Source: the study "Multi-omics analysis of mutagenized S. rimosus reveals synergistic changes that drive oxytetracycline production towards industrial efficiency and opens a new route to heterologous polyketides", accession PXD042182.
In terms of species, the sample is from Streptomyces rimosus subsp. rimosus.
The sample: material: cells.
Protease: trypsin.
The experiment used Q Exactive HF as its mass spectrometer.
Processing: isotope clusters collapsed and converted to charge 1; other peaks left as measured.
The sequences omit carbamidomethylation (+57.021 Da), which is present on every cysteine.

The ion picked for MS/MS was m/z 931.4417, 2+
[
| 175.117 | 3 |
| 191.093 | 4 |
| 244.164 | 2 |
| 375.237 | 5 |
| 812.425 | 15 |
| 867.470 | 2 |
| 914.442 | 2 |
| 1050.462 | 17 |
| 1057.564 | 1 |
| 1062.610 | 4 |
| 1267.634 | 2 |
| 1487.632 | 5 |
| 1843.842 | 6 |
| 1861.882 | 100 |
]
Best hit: GAAEHERPSDGPAPDLSR
Confidence in the match: about even, 60%
Other possibilities: another sequence or form - about even, 40%
Peaks accounted for:
1861.882	prec
1050.462	b10
812.425	y8
375.237	y3
1487.632	b15
175.117	y1
1267.634	y12